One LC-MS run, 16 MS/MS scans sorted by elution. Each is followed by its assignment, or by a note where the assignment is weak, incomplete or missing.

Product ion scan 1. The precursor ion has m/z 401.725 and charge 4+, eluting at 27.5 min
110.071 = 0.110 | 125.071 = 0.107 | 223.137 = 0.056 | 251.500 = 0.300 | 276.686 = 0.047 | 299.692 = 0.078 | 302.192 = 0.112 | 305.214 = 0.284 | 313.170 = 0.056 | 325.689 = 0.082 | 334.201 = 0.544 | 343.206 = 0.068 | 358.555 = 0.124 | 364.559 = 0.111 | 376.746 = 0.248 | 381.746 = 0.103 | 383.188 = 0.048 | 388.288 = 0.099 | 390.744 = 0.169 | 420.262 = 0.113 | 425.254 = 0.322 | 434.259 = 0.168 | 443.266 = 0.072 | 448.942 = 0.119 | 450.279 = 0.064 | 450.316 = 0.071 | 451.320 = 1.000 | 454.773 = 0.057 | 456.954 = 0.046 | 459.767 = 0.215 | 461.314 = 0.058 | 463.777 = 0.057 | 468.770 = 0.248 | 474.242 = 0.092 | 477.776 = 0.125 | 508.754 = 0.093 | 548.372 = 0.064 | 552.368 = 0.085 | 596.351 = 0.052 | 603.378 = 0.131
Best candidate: (+304.21)-RHS(+79.97)LSSTK(+304.21) (prob. 0.95)
Modified residues: a TMTpro tag on the N-terminus, phosphorylation on S3 and a TMTpro tag on K8
Molecular formula: C53[13C]14H117N16[15N]4O22P
Measured neutral mass: 1602.871 Da
Residues the ladder does not order: L4-S6
Annotated peaks:
451.320 y1
334.201 b3-H3PO4(2+)
305.214 cleaved tag
390.744 b4-H3PO4(2+)
434.259 b5-H3PO4(2+)
477.776 b6-H3PO4(2+)
420.262 y5(2+)
110.071 Imm-H
474.242 b5-H2O(2+)
552.368 y2
299.692 b2(2+)
461.314 b1
454.773 y6-H3PO4(2+)
383.188 b3(2+)
276.686 y2(2+)

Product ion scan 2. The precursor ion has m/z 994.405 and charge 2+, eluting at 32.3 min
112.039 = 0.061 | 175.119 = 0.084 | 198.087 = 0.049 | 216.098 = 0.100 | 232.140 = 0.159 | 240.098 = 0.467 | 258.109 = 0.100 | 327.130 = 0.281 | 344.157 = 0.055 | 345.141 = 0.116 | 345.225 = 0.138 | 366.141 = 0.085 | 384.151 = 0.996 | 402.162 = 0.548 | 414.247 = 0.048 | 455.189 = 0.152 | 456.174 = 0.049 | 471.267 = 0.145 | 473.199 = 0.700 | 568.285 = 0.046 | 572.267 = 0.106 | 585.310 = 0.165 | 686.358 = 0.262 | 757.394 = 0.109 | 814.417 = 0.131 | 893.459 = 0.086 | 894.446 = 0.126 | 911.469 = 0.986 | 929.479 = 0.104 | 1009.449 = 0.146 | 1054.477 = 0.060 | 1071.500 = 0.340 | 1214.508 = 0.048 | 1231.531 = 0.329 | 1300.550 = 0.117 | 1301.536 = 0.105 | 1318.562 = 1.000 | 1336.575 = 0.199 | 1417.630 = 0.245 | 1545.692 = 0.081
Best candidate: (+42.01)-SQSGAVSC(+57.02)C(+57.02)PGATNGS(+79.97)LGR (prob. 0.99)
Modified residues: acetylation on the N-terminus, carbamidomethylation on C8, carbamidomethylation on C9 and phosphorylation on S16
Molecular formula: C73H123N26O33PS2
Measured neutral mass: 1986.795 Da
Residues the ladder does not order: S1-Q2, S7-C9, P10-S16
Annotated peaks:
1318.562 y13-H3PO4
384.151 b4-H2O
911.469 y10-H3PO4
473.199 b5
402.162 b4
240.098 b2-H2O
1071.500 y11-H3PO4
1231.531 y12-H3PO4
327.130 b3-H2O
686.358 y7-H3PO4
1417.630 y14-H3PO4
585.310 y6-H3PO4
232.140 y2
455.189 b5-H2O
1009.449 y10
471.267 y5-H3PO4
345.225 y3
814.417 y9-H3PO4
345.141 b3
757.394 y8-H3PO4
572.267 b6
216.098 int(QS)
258.109 b2
175.119 y1
1545.692 y16-H3PO4
344.157 int(QSGA)
198.087 int(QS-H2O)
456.174 b5-NH3
414.247 y4-H3PO4

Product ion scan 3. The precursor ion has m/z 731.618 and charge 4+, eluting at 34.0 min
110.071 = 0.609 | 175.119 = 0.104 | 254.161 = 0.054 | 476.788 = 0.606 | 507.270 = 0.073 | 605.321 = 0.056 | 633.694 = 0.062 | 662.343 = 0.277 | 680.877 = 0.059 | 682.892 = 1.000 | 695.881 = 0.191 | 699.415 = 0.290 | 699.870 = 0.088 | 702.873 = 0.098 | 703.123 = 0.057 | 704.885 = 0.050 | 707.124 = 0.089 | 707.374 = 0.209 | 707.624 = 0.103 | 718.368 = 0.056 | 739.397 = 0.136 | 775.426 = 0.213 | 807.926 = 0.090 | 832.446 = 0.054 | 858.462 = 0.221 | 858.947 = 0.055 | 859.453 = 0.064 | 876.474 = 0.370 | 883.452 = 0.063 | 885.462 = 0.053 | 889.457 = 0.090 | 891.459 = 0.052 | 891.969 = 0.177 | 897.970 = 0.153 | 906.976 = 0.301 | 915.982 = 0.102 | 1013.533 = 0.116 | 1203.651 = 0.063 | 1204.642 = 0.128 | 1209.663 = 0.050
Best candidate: (+304.21)-NGGELTHPTHSPGQSS(+79.97)PRPVISQR (prob. 0.85)
Modified residues: a TMTpro tag on the N-terminus and phosphorylation on S16
Molecular formula: C114[13C]7H197N38[15N]2O42P
Measured neutral mass: 2922.443 Da
Residues the ladder does not order: N1-E4, P8-S11, P12-S16, P17-R18, P19-Q23
Annotated peaks:
110.071 Imm-H
476.788 y8(2+)
876.474 b6
906.976 y17-H3PO4(2+)
699.415 y6
662.343 b4
858.462 b6-H2O
775.426 b5
707.374 parent-H3PO4(4+) M+1
695.881 y13-H3PO4(2+)
739.397 y14-H3PO4(2+)
1013.533 b7
175.119 y1
707.624 parent-H3PO4(4+) M+2
807.926 y15-H3PO4(2+)
707.124 parent-H3PO4(4+)
507.270 b7(2+)
859.453 b6-NH3
718.368 b11(2+)
254.161 int(PR)

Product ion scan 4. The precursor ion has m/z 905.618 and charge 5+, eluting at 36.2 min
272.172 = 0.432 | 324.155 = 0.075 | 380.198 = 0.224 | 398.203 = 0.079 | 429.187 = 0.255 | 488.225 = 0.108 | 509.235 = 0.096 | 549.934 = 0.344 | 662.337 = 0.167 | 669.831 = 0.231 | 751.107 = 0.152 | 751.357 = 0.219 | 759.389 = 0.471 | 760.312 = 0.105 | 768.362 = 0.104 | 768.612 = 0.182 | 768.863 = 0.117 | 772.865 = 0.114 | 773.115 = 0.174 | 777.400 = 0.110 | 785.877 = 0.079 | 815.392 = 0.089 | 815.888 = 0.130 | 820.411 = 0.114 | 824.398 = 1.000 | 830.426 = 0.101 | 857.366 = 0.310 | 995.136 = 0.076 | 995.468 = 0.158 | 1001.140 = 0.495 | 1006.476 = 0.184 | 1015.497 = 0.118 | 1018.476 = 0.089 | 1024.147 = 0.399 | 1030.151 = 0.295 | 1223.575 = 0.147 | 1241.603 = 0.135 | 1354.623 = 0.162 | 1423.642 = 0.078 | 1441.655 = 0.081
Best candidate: (+304.21)-DREDADIQREDPQARPLEGSSSEDSPPEGQAPPSHS(+79.97)PR (prob. 0.85); (+304.21)-DREDADIQREDPQARPLEGSSSEDSPPEGQAPPS(+79.97)HSPR (prob. 0.05)
Modified residues: a TMTpro tag on the N-terminus and phosphorylation on S36
Molecular formula: C176[13C]7H289N56[15N]2O74P
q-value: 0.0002
Measured neutral mass: 4523.054 Da
Residues the ladder does not order: D1-D4, A5-D6, I7-D11, P12-D24, P26-A31, P33-S36, P37-R38
Annotated peaks under the best match:
824.398 b11(2+)
1001.140 b24(3+)
759.389 y7-H3PO4
272.172 y2
549.934 b11(3+)
857.366 y7
1030.151 b25(3+)
429.187 y7(2+)
669.831 y13-H3PO4(2+)
380.198 y7-H3PO4(2+)
1006.476 b6
662.337 y6-H3PO4
1241.603 y12-H3PO4
815.888 b11-NH3(2+)
1015.497 y10-H3PO4
820.411 b4
760.312 y6
830.426 y8-H3PO4
509.235 int(PPEGQ)
815.392 b11-H2O(2+)
324.155 int(PPE)

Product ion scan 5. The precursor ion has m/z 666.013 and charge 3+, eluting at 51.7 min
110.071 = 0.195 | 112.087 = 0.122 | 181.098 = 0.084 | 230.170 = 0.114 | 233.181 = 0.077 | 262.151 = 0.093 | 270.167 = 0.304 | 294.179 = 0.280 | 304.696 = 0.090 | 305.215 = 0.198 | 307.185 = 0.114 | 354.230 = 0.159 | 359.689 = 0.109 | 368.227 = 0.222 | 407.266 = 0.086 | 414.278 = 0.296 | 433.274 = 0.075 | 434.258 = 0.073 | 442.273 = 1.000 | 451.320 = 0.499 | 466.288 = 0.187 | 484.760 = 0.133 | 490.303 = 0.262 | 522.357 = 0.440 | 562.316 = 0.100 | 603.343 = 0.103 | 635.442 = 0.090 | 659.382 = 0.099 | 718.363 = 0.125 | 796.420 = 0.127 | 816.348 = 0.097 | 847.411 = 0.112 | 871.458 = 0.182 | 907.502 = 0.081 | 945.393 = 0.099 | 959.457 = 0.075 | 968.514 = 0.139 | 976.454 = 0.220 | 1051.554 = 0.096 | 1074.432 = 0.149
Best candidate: (+304.21)-QS(+79.97)TDEEVTSLAK(+304.21) (prob. 0.75); (+304.21)-QST(+79.97)DEEVTSLAK(+304.21) (prob. 0.25)
Measured neutral mass: 1995.017 Da
Annotated peaks under the best match:
451.320 y1
522.357 y2
976.454 b6-H3PO4
305.215 cleaved tag
1074.432 b6
718.363 b4-H3PO4
847.411 b5-H3PO4
603.343 b3-H3PO4
945.393 b5
816.348 b4
635.442 y3
433.274 b1

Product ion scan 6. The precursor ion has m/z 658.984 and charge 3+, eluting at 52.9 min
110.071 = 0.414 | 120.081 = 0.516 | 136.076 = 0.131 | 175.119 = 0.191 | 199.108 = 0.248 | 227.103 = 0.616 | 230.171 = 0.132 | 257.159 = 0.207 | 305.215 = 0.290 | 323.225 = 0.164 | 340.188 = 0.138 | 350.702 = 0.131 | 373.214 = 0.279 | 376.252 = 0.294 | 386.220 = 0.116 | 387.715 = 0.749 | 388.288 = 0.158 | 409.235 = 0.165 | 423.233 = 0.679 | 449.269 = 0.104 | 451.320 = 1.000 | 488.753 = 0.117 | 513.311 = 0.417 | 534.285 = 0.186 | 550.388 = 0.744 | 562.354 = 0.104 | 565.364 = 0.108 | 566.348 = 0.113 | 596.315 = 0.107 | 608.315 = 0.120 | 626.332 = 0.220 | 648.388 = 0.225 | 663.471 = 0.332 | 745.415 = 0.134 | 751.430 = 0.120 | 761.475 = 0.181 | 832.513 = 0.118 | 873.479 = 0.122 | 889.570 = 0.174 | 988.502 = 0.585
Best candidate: (+304.21)-AHFNAMFQPSS(+79.97)PTR (prob. 0.60); (+304.21)-AHFNAMFQPS(+79.97)SPTR (prob. 0.30)
Measured neutral mass: 1973.930 Da
Annotated peaks under the best match:
387.715 b4(2+)
423.233 b5(2+)
120.081 Imm-F
513.311 b2
110.071 Imm-H
376.252 b1
305.215 cleaved tag
257.159 b2(2+)
175.119 y1
488.753 b6(2+)

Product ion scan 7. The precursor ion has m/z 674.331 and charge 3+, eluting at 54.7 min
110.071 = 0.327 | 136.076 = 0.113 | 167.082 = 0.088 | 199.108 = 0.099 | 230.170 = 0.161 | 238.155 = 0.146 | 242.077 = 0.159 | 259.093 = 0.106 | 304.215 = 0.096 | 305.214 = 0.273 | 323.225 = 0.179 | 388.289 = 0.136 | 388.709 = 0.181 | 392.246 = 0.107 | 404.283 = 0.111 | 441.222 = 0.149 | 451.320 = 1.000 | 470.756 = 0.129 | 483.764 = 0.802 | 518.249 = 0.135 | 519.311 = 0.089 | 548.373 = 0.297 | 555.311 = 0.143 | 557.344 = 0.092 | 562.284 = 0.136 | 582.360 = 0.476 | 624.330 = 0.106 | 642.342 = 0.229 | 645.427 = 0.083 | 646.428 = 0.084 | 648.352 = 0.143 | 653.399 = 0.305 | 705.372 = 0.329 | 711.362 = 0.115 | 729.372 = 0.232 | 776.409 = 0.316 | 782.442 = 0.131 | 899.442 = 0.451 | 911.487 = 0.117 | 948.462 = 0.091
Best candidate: (+304.21)-SYSSTS(+79.97)IEEAMK(+304.21) (prob. 0.65); (+304.21)-SYSST(+79.97)SIEEAMK(+304.21) (prob. 0.30)
Measured neutral mass: 2019.971 Da
Annotated peaks under the best match:
451.320 y1
582.360 y2
899.442 b6-H3PO4
653.399 y3
305.214 cleaved tag
729.372 b4
642.342 b3
555.311 b2
782.442 y4
911.487 y5
711.362 b4-H2O
136.076 Imm-Y
392.246 b1
259.093 int(EE)
624.330 b3-H2O

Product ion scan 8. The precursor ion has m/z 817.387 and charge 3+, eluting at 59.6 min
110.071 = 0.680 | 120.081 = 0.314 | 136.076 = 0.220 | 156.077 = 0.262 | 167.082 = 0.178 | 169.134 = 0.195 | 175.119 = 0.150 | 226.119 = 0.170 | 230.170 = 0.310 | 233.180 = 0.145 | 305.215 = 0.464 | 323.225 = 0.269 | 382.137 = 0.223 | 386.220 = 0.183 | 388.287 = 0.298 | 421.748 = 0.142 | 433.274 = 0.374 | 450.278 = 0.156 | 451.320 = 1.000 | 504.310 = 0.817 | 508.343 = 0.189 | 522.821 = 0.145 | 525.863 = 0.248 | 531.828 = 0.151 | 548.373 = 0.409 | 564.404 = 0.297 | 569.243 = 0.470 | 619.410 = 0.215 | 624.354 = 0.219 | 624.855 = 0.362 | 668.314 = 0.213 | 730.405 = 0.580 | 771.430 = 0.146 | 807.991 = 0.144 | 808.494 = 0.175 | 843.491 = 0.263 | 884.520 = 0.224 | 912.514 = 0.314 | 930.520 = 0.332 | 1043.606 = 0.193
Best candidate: (+304.21)-QAPELSLS(+79.97)SQDLEVGGNQGH (prob. 0.50); (+304.21)-QAPELSLSS(+79.97)QDLEVGGNQGH (prob. 0.35)
Measured neutral mass: 2449.139 Da
Annotated peaks under the best match:
504.310 b2
110.071 Imm-H
730.405 b4
569.243 y6
305.215 cleaved tag
433.274 b1
930.520 b6
912.514 b6-H2O
843.491 b5
156.077 y1
668.314 y7
1043.606 b7

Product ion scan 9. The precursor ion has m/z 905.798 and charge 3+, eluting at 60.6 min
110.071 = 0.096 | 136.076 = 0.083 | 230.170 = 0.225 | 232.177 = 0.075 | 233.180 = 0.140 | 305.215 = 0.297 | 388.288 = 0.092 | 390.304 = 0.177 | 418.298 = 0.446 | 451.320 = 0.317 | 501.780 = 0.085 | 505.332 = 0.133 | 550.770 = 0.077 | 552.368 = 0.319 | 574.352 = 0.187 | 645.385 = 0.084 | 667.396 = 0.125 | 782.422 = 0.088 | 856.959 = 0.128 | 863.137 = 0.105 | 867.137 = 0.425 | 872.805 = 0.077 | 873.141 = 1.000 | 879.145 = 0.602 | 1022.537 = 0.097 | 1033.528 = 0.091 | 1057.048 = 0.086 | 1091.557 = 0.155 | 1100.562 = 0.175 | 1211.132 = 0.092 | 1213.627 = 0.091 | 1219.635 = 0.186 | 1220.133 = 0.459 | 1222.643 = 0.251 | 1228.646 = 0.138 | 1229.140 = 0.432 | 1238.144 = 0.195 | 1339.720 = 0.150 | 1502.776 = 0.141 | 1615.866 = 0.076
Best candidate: (+304.21)-LSS(+79.97)ATANALYSSNLRDDTK(+304.21) (prob. 0.95); (+304.21)-LSSAT(+79.97)ANALYSSNLRDDTK(+304.21) (prob. 0.05)
Modified residues: a TMTpro tag on the N-terminus, phosphorylation on S3 and a TMTpro tag on K19
Molecular formula: C100[13C]14H190N27[15N]4O42P
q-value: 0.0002
Measured neutral mass: 2714.372 Da
Residues the ladder does not order: A4-A8, S11-R15
Annotated peaks under the best match:
873.141 parent-H3PO4(3+)
418.298 b1
552.368 y2
451.320 y1
305.215 cleaved tag
574.352 b3-H3PO4
390.304 a1
1100.562 y18-H3PO4(2+)
1339.720 y9
1502.776 y10
505.332 b2
667.396 y3
1022.537 y16(2+)
1033.528 b17-H3PO4(2+)
1213.627 b9
782.422 y4
1057.048 y17-H3PO4(2+)
645.385 b4-H3PO4
136.076 Imm-Y
1615.866 y11

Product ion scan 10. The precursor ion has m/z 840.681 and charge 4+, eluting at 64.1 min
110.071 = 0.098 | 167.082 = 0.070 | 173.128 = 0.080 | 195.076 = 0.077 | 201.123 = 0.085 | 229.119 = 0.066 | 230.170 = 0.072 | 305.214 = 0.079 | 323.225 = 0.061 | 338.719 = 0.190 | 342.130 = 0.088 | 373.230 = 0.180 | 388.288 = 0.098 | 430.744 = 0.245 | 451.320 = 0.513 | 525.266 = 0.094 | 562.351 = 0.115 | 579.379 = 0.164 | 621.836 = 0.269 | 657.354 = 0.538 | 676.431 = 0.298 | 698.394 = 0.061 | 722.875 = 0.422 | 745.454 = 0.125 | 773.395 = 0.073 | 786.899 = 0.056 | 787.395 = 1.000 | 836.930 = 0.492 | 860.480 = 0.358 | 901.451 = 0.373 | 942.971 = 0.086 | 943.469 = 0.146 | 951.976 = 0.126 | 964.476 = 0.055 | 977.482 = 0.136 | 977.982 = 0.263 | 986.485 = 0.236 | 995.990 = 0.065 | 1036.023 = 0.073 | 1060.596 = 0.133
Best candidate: (+304.21)-K(+304.21)EC(+57.02)SEAMEVETSVISIDS(+79.97)PQK(+304.21) (prob. 0.99)
Modified residues: a TMTpro tag on the N-terminus, a TMTpro tag on K1, carbamidomethylation on C3, phosphorylation on S18 and a TMTpro tag on K21
Molecular formula: C121[13C]21H239N28[15N]6O51PS2
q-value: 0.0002
Measured neutral mass: 3358.695 Da
Residues the ladder does not order: K1-E5, S12-S18
Annotated peaks:
787.395 b8(2+)
657.354 b6(2+)
451.320 y1
836.930 b9(2+)
722.875 b7(2+)
901.451 b10(2+)
860.480 y5-H3PO4
676.431 y3
621.836 b5(2+)
430.744 y5-H3PO4(2+)
986.485 b12-H2O(2+)
338.719 y3(2+)
373.230 y4-H3PO4(2+)
579.379 y2
943.469 b11-NH3(2+)
1060.596 y7-H3PO4
951.976 b11(2+)
745.454 y4-H3PO4
562.351 y2-NH3
942.971 b11-H2O(2+)
201.123 int(IS)
173.128 int(IS-CO)
305.214 cleaved tag
1036.023 b13-H2O(2+)
229.119 int(EV)

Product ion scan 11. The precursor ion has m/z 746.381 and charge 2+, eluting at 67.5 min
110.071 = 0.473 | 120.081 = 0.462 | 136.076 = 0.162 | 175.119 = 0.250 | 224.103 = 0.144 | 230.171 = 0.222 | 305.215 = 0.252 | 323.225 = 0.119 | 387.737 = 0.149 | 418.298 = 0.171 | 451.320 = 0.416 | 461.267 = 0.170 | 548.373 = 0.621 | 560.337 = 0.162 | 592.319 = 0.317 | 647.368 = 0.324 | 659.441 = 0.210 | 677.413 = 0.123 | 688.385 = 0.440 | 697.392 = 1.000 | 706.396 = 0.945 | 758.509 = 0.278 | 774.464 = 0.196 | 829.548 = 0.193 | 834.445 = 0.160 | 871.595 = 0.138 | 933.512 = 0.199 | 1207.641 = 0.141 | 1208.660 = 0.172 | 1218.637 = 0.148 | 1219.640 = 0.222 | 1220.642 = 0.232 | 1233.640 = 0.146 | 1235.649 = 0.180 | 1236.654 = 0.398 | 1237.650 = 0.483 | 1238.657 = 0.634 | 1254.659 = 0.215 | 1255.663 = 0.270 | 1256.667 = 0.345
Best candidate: (+304.21)-SS(+79.97)VLENFVGR (prob. 0.45); (+304.21)-S(+79.97)SVLENFVGR (prob. 0.45)
Measured neutral mass: 1490.747 Da
Annotated peaks under the best match:
697.392 parent-H3PO4(2+)
120.081 Imm-F
592.319 y5
305.215 cleaved tag
175.119 y1
1220.642 b9-H3PO4 M+1
1219.640 b9-H3PO4
933.512 y8
461.267 b2-H3PO4
560.337 b3-H3PO4
834.445 y7

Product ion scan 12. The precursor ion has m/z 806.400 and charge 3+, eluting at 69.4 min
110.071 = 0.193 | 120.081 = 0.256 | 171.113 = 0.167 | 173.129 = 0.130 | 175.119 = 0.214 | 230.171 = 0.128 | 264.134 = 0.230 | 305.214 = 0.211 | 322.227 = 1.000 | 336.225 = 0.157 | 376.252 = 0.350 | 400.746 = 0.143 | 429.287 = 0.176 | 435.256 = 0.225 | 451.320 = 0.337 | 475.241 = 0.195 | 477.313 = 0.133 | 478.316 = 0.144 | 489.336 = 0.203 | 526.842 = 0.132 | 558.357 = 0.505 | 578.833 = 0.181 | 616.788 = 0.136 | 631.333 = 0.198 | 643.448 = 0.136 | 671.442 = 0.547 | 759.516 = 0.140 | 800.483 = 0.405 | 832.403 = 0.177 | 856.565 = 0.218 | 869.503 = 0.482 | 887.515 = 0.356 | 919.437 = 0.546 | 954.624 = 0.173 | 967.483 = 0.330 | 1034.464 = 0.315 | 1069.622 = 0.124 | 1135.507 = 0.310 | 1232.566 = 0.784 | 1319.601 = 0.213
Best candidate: (+304.21)-ALS(+79.97)IESLSPTDSSNGVNWR (prob. 0.90)
Modified residues: a TMTpro tag on the N-terminus and phosphorylation on S3
Molecular formula: C94[13C]7H163N26[15N]2O38P
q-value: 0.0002
Measured neutral mass: 2416.178 Da
Residues the ladder does not order: S3-L7, S13-N14, G15-V16, N17-W18
Annotated peaks:
1232.566 y11
671.442 b4-H3PO4
919.437 y8
558.357 b3-H3PO4
800.483 b5-H3PO4
887.515 b6-H3PO4
376.252 b1
967.483 b6-H2O
1034.464 y9
1135.507 y10
175.119 y1
1319.601 y12
305.214 cleaved tag
489.336 b2
631.333 y5
475.241 y3
832.403 y7
616.788 y11(2+)

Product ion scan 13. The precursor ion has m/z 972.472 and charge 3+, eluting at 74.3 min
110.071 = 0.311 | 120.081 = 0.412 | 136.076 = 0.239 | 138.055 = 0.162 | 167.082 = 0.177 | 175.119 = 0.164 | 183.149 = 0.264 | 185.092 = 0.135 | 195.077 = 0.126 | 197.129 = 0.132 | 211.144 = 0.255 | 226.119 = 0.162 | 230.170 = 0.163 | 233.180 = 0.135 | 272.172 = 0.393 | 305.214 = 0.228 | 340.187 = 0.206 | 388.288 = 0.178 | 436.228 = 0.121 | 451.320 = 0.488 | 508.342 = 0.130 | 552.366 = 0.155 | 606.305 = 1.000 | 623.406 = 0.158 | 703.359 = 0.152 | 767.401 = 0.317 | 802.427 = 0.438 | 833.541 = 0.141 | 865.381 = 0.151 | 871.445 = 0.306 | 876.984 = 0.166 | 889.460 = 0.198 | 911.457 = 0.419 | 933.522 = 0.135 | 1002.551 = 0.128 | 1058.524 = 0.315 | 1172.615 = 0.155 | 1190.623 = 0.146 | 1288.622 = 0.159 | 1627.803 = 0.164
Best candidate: (+304.21)-EGDPVSLSTPLETEFGSPSELS(+79.97)PR (prob. 0.90); (+304.21)-EGDPVSLSTPLETEFGSPS(+79.97)ELSPR (prob. 0.10)
Modified residues: a TMTpro tag on the N-terminus and phosphorylation on S22
Molecular formula: C117[13C]7H197N28[15N]2O48P
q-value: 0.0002
Measured neutral mass: 2914.394 Da
Residues the ladder does not order: E1-D3, S8-T9, P10-S17, P18-S22
Annotated peaks under the best match:
606.305 b3
802.427 b5
911.457 y9-H3PO4
120.081 Imm-F
272.172 y2
767.401 y7-H3PO4
1058.524 y10-H3PO4
871.445 b6-H2O
183.149 int(PL-CO)
211.144 int(PL)
305.214 cleaved tag
340.187 int(PLE)
889.460 b6
167.082 int(SP-H2O)
1627.803 y15-H3PO4
175.119 y1
1288.622 y12-H3PO4
1172.615 b9-H2O
703.359 b4
865.381 y7
1190.623 b9
185.092 int(SP)
197.129 int(PV)
1002.551 b7

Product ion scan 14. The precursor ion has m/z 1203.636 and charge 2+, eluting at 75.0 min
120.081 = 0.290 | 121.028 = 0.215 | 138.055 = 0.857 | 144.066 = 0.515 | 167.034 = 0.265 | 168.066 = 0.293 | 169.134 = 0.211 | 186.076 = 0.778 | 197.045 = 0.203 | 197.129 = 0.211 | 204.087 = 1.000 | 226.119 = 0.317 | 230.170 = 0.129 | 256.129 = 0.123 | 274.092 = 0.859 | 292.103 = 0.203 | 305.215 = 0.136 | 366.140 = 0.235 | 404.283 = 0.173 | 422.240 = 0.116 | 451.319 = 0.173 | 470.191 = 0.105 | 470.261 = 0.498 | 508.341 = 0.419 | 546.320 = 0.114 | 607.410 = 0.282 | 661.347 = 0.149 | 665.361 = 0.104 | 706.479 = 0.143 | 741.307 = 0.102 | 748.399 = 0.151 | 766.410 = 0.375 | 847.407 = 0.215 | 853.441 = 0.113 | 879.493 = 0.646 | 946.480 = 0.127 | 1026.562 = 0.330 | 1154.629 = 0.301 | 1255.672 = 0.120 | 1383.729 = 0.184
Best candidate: (+304.21)-S(+79.97)ATDADVVNSGWLVVGK(+304.21) (prob. 0.80); (+304.21)-SAT(+79.97)DADVVNSGWLVVGK(+304.21) (prob. 0.20)
Measured neutral mass: 2405.257 Da
Annotated peaks under the best match:
508.341 y2
1154.629 parent-H3PO4(2+)
607.410 y3
847.407 b6-H3PO4
451.319 y1
661.347 b4-H3PO4
706.479 y4
305.215 cleaved tag
946.480 b7-H3PO4
546.320 b3-H3PO4
741.307 b4-H2O

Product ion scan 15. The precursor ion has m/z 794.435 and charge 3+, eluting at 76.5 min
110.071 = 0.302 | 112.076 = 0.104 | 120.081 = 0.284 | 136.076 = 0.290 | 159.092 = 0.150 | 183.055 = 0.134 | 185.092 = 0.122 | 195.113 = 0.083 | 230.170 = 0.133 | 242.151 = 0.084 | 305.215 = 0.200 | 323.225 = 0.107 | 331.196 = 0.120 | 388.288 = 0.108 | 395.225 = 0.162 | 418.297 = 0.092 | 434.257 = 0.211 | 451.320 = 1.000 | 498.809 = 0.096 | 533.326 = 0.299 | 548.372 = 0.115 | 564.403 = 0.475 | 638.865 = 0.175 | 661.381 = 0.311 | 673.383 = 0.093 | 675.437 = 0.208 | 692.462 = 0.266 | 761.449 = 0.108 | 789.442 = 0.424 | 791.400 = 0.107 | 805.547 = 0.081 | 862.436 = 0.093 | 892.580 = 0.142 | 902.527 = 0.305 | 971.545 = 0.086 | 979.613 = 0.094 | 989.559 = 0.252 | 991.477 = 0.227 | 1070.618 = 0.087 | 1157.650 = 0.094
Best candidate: (+304.21)-EVQQLSVS(+79.97)FSSLQIK(+304.21) (prob. 0.90); (+304.21)-EVQQLS(+79.97)VSFSSLQIK(+304.21) (prob. 0.05)
Modified residues: a TMTpro tag on the N-terminus, phosphorylation on S8 and a TMTpro tag on K15
Molecular formula: C91[13C]14H176N21[15N]4O34P
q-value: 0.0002
Measured neutral mass: 2380.283 Da
Residues the ladder does not order: V7-F9
Annotated peaks under the best match:
451.320 y1
564.403 y2
789.442 b4
661.381 b3
902.527 b5
533.326 b2
120.081 Imm-F
692.462 y3
989.559 b6
434.257 b1
675.437 y3-NH3
305.215 cleaved tag
892.580 y5
761.449 a4
1157.650 b8-H3PO4
979.613 y6
1070.618 b7-H2O
971.545 b6-H2O
242.151 int(QL)
805.547 y4

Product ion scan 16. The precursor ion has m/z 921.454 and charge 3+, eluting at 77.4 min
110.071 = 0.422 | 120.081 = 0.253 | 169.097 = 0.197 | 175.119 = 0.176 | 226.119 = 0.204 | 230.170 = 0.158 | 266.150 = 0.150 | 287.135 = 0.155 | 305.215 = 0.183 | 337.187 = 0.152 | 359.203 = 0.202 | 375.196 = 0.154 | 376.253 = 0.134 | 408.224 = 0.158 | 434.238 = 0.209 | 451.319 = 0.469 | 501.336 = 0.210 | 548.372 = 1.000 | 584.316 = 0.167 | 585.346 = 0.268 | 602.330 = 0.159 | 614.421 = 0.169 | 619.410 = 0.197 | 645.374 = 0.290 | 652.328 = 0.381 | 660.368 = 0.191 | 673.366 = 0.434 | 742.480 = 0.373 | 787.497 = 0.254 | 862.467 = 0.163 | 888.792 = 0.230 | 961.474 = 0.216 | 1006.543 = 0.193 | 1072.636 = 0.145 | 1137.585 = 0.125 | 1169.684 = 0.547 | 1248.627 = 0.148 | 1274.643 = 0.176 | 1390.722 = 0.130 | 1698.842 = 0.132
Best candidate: (+304.21)-MSEPLQSVVDHMATHLGVS(+79.97)PSR (prob. 0.80); (+304.21)-MSEPLQSVVDHMAT(+79.97)HLGVSPSR (prob. 0.10)
Measured neutral mass: 2761.340 Da
Annotated peaks under the best match:
110.071 Imm-H
652.328 b3
888.792 parent-H3PO4(3+)
359.203 y3
1006.543 y10-H3PO4
305.215 cleaved tag
175.119 y1
1274.643 y12-H3PO4
584.316 y6-H3PO4
862.467 b5
1390.722 b10
1137.585 y11-H3PO4

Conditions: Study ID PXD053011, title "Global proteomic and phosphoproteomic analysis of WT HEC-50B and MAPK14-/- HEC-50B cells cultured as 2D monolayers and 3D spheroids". The sample analysed here came from Homo sapiens. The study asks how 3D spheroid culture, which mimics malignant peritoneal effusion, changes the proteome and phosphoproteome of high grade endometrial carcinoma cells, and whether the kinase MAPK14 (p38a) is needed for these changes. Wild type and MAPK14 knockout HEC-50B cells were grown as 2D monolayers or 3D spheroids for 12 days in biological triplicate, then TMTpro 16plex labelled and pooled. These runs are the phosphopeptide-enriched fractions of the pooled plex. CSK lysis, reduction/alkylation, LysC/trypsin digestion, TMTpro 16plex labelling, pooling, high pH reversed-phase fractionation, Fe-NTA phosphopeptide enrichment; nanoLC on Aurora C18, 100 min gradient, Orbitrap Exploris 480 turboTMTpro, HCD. Recorded for this sample: strain: HEC-50B; material: cells; time: 12 days culture; extract: phosphopeptides (Fe-NTA enrichment); mixed conditions: wild type and MAPK14 knockout, 2D monolayer and 3D spheroid; fraction: 1. Proteins were cut into peptides with trypsin. MS2 spectra: HCD, acquired on Orbitrap Exploris 480.